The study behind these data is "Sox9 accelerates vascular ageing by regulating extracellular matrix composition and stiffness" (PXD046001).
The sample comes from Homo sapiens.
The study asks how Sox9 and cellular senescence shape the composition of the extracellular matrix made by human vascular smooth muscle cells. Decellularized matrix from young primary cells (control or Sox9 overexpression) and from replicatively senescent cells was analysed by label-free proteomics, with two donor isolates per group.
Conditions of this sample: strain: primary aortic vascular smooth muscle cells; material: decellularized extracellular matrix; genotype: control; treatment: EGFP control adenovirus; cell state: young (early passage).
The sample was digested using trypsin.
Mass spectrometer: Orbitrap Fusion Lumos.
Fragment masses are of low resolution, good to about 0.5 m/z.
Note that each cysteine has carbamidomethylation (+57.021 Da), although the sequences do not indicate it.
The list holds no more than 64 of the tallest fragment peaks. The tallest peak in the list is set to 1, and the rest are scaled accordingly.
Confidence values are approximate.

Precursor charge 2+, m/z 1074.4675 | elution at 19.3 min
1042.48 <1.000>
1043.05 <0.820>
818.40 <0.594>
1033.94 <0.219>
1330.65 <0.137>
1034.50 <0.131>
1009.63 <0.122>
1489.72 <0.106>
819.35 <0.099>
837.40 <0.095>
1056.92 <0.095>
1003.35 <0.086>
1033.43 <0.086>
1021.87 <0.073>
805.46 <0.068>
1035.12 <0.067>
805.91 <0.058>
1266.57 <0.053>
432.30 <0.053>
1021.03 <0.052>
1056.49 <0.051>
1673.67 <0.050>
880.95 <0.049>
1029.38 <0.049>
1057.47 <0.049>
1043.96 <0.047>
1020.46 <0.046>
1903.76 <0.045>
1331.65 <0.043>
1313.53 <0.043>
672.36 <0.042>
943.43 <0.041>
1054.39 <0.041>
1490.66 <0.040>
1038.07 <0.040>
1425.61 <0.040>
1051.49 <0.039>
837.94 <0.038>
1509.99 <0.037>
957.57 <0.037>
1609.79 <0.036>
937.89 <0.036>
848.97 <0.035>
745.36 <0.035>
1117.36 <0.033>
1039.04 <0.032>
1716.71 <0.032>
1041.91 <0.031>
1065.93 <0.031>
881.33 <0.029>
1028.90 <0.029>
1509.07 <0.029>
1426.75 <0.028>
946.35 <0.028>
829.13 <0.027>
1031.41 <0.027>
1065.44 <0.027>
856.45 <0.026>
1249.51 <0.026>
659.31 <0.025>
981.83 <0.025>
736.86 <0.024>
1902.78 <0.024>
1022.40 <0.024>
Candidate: LCNSPSPQM(ox)NGKPCEGEAR, 0.99
Molecular formula: C84H138N28O32S3
Calculated mass: 2146.9194 Da
Bonds covered: 9 of 18
From protein: Thrombospondin-1 (THBS1, P07996)
Position in protein: 461-479
Protein's organism: Homo sapiens
Neutral mass: 2146.920 Da
Annotation: 432.30 y4; 818.40 y7; 946.35 y8; 1489.72 y13; 745.36 y13++; 837.40 y15++; 880.95 y16++; 937.89 y17++; 659.31 b6; 1031.41 b9; 1330.65 b12; 1716.71 b15; 1902.78 b17; 1313.53 b12-NH3; 856.45 a8; 1003.35 y9 or a9; 819.35 y7 isotope; 1331.65 b12 isotope; 1490.66 y13 isotope